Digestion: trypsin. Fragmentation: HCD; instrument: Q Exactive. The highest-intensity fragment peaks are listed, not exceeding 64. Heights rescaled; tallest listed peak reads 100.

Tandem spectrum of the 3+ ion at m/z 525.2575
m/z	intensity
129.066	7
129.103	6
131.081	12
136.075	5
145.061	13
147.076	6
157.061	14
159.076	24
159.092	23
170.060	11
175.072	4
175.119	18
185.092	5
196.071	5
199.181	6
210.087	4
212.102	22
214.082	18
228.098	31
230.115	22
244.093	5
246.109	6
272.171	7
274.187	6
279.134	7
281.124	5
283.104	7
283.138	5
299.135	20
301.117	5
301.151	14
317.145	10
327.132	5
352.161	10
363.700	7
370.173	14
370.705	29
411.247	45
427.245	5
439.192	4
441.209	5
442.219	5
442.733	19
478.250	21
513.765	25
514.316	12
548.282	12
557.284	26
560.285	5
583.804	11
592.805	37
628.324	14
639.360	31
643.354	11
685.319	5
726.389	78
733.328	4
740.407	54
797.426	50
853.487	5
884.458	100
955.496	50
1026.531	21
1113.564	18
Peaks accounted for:
ion	m/z
int SA-CO	131.081
b2	145.061
int SS-CO	147.076
int SS-H2O	157.061
int SA	159.076
int SS	175.072
y1	175.119
int SAA-H2O	212.102
b3-H2O	214.082
int SSA-H2O	228.098
int SAA	230.115
int SSA	246.109
y2	274.187
b4-H2O	301.117
int AASA	301.151
int SSAA	317.145
int DHV	352.161
y6²⁺	363.700
y3	411.247
y8²⁺	442.733
y9²⁺	478.250
y10²⁺	513.765
y11-H2O²⁺	548.282
y11²⁺	557.284
y12-H2O²⁺	583.804
y12²⁺	592.805
y13²⁺	628.324
y5	639.360
y6	726.389
y7	797.426
y8	884.458
y9	955.496
y10	1026.531
y11	1113.564
Top hit: GSSSAASAASASIDHVR
Estimated confidence: 99%
Other contenders: none
Chemical formula: C62H104N22O26
Theoretical neutral mass: 1572.7492 Da
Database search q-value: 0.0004